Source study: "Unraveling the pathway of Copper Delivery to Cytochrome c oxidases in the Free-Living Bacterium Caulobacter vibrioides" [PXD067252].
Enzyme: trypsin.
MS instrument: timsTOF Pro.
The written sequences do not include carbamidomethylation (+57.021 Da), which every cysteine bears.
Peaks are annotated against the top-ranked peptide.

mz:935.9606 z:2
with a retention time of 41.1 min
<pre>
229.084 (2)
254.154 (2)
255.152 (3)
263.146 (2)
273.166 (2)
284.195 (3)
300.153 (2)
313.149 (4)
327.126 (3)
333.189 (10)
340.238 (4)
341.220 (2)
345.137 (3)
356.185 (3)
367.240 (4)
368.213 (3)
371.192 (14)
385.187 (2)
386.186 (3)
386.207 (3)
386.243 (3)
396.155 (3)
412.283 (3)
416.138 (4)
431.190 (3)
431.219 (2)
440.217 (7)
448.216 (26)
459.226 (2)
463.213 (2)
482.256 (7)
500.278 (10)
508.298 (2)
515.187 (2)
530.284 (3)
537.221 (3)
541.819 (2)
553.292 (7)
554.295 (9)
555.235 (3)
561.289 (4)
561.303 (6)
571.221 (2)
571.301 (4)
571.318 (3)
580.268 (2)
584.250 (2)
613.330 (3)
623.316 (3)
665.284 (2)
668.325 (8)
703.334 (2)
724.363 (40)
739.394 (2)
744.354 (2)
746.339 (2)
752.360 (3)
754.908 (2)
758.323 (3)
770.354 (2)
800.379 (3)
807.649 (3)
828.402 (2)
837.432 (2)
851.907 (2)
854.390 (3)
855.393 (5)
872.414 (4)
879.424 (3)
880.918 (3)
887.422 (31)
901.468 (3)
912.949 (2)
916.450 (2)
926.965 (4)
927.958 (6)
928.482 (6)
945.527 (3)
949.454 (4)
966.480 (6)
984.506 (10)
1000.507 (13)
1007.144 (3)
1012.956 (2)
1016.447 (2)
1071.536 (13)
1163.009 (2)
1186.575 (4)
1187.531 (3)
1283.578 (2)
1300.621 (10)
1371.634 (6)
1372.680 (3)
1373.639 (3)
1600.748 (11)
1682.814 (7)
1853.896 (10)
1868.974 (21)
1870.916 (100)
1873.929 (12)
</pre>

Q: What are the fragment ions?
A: b3-H2O 254.154 | y3 333.189 | b4-H2O 367.240 | y4-NH3 431.190 | internal-LYY 440.217 | y4 448.216 | b5-H2O 482.256 | b5 500.278 | b6-H2O 553.292 | y5 561.303 | b6 571.301 | b7-NH3 668.325 | y6 724.363 | b8 800.379 | b9-NH3 854.390 | y16++ 879.424 | y7 887.422 | precursor-H2O++ 926.965 | b10-H2O 966.480 | b10 984.506 | y8 1000.507 | y9 1071.536 | y10 1186.575 | y11-NH3 1283.578 | y11 1300.621 | y12 1371.634 | y15-H2O 1682.814 | precursor 1870.916

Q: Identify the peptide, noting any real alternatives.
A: IGTIDANDALYYIDASR
Conf.: 0.99
Other candidates: n/a

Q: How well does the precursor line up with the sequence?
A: Calculation gives m/z 935.9627, hence an error of -2.2 ppm.

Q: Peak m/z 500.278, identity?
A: The ion at m/z 500.278 is b5, corresponding to the first 5 residues (IGTID), charge 1+.